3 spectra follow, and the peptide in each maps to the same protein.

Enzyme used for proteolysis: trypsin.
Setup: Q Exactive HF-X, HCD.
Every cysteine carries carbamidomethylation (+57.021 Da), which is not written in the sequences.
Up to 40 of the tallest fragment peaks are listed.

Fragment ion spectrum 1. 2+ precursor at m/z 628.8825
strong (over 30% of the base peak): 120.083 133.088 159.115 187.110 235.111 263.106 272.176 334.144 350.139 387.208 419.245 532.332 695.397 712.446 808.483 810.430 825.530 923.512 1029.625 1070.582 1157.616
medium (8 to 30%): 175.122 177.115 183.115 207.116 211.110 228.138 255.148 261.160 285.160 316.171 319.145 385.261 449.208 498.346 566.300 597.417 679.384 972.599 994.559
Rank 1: LNGFIDVLIPR (99%)
Peak assignments: 120.08 is immonium F, 272.18 is y2, 712.45 is y6, 825.53 is y7, 1029.63 is y9, 597.42 is y5, 228.14 is b2, 498.35 is y4, 285.16 is b3, 175.12 is y1, 255.15 is y2-17, 385.26 is y3, 972.60 is y8, 319.15 is internal NGF, 211.11 is b2-17
Probable co-eluting peptide: VSFDLYLFPR, charge 2, m/z 628.85; its peaks: 187.11 is b2, 419.25 is y3, 449.21 is b4, 532.33 is y4, 695.40 is y5, 808.48 is y6, 923.51 is y7, 1070.58 is y8, 1157.62 is y9

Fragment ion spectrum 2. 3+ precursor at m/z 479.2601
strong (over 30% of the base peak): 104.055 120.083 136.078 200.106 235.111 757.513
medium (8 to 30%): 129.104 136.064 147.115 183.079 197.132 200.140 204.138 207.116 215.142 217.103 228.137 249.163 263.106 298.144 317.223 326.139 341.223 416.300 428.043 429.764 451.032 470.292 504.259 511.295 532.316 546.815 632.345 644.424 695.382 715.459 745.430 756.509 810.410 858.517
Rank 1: EDVAYLLNENKK (99%)
Peak assignments: 136.08 is immonium Y, 745.43 is y6, 129.10 is y1-18, 632.35 is y5, 147.12 is y1, 546.82 is y9^2+, 511.30 is y8^2+, 858.52 is y7, 326.14 is b3-18, 429.76 is y7^2+, 341.22 is internal LLN

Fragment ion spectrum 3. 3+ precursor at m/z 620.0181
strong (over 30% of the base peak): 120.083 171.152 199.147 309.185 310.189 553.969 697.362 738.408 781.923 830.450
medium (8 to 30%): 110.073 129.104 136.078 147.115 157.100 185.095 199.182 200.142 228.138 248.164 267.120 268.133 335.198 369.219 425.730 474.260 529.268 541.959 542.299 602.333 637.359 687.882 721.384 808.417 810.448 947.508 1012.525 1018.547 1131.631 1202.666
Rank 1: VVPSTTAAIAHIAQYSTK (99%)
Peak assignments: 171.15 is a2, 553.97 is y16^3+, 830.45 is y16^2+, 781.92 is y15^2+, 199.15 is b2, 738.41 is y14^2+, 697.36 is y6, 1018.55 is y9, 185.10 is internal PS, 947.51 is y8, 810.45 is y7, 157.10 is internal PS-28, 687.88 is y13^2+, 129.10 is y1-18, 110.07 is immonium H, 147.12 is y1, 136.08 is immonium Y, 529.27 is internal PSTTAA, 637.36 is y12^2+, 335.20 is y3, 1131.63 is y10, 248.16 is y2, 474.26 is y8^2+, 1202.67 is y11

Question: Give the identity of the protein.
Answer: Gamma-glutamyl phosphate reductase (proA, A0A2X0QBY5, Brochothrix thermosphacta).

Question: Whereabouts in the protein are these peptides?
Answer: EDVAYLLNENKK (40-51), LNGFIDVLIPR (192-202), VVPSTTAAIAHIAQYSTK (320-337).

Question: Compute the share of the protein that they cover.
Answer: Coverage by residue: 41 of 415 (10%).